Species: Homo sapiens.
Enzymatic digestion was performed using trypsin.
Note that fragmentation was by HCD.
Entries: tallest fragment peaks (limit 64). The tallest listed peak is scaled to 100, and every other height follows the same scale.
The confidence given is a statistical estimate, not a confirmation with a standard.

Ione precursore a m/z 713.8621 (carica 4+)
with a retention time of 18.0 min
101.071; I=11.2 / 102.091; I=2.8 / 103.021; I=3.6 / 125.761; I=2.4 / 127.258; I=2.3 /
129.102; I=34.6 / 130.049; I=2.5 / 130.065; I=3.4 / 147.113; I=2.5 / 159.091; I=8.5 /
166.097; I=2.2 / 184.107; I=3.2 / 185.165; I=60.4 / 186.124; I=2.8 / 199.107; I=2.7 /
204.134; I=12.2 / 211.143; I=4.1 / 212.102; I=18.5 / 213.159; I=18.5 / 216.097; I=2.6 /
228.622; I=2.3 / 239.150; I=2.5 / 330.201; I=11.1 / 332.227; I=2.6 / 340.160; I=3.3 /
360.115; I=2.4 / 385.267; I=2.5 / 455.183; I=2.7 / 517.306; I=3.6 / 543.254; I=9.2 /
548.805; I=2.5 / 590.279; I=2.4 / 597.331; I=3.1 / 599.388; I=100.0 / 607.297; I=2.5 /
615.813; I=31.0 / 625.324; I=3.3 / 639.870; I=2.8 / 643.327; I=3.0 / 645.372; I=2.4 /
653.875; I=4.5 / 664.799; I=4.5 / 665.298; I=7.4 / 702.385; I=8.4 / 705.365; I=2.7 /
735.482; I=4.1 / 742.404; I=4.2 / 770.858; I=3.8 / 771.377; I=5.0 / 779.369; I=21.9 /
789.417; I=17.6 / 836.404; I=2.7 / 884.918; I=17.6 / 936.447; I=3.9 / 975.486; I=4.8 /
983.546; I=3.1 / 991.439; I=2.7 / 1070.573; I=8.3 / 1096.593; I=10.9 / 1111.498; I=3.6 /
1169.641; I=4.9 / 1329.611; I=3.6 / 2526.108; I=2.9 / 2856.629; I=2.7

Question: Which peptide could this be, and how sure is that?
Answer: LVEGKSQIQTPNPNQDQWSGQNAKGK 99%

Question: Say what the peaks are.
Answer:
imm(Q): 101.071
y1-H2O: 129.102
y1: 147.113
imm(W): 159.091
a2: 185.165
y2-H2O: 186.124
y2: 204.134
b2: 213.159
y3: 332.227
internal-PNQ: 340.160
internal-PNQD: 455.183
y5: 517.306
y16 3+: 590.279
y6: 645.372
y7: 702.385
b7: 742.404
y14-NH3 2+: 770.858
y14 2+: 779.369
y8: 789.417
y16 2+: 884.918
y9: 975.486
b9: 983.546
y12-NH3: 1329.611